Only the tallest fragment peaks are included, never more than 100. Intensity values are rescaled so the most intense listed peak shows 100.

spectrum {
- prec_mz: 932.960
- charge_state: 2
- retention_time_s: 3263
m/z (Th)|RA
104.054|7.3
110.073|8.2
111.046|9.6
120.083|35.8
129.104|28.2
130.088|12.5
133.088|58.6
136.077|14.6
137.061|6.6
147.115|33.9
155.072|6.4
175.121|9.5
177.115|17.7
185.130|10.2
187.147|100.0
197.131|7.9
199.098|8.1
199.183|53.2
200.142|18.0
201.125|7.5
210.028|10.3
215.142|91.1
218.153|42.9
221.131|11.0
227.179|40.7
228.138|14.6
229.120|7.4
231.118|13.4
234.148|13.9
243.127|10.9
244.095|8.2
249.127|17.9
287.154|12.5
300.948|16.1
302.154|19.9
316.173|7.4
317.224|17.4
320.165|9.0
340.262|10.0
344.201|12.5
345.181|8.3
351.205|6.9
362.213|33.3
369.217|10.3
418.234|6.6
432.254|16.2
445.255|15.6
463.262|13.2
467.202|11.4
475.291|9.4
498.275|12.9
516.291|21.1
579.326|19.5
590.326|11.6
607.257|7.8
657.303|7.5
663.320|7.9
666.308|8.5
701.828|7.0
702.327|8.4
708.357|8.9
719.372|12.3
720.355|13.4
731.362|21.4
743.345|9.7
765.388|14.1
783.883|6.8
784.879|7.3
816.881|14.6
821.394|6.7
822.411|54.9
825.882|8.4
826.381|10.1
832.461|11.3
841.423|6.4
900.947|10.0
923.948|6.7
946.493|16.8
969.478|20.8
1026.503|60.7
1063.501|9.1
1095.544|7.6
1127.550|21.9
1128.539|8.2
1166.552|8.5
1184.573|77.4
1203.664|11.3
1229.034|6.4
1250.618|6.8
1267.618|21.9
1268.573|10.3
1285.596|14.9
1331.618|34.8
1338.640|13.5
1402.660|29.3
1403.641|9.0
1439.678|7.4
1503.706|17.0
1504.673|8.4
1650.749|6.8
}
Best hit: TIFTAM(+15.99)GTGFGGEFDVAK
ID confidence: 99%
Molecular formula: C84H125N19O27S
Calculated monoisotopic mass: 1863.8713 Da
Explained intensity: 65%
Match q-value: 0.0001
Protein's organism: Brochothrix thermosphacta
Fragment annotation:
- a_2, 187.147
- b_2, 215.142
- y_12, 1184.573
- y_10, 1026.503
- y_8, 822.411
- y_2, 218.153
- imm(F), 120.083
- y_13, 1331.618
- y_1, 147.115
- b_3, 362.213
- y_14, 1402.660
- y_1-H2O, 129.104
- y_11, 1127.550
- y_13-CH4SO, 1267.618
- b_5-H2O, 516.291
- y_9, 969.478
- FTA-H2O internal, 302.154
- y_5, 579.326
- y_2-H2O, 200.142
- FT internal, 249.127
- y_3, 317.224
- y_15, 1503.706
- y_4, 432.254
- b_4-H2O, 445.255
- y_16-H2O 2+, 816.881
- y_7, 765.388
- FT-H2O internal, 231.118
- b_7-H2O, 720.355
- b_4, 463.262
- y_1-NH3, 130.088
- b_3-H2O, 344.201
- FTAM(+15.99) internal, 467.202
- FT-CO internal, 221.131
- b_13-H2O, 1268.573
- y_16 2+ isotope, 826.381
- y_15-H2O 2+, 743.345
- FTA internal, 320.165
- y_6, 708.357
- y_13 2+, 666.308
- y_12-H2O, 1166.552
- y_14 2+ isotope, 702.327
- y_16 2+, 825.882
- GGE internal, 244.095
- b_6-H2O, 663.320
- b_2-H2O, 197.131
- y_13-H2O 2+, 657.303
- y_2-NH3, 201.125
- imm(M), 104.054
- y_14 2+, 701.828
- y_16, 1650.749
- b_8-H2O, 821.394
- precursor-H2O 2+, 923.948

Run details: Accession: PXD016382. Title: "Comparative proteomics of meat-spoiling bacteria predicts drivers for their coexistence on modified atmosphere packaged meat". Experimental condition: material: bacterial cells; medium: meat simulation medium; time: exponential growth phase. The protease used was trypsin. Instrument and fragmentation method: Q Exactive HF-X, HCD.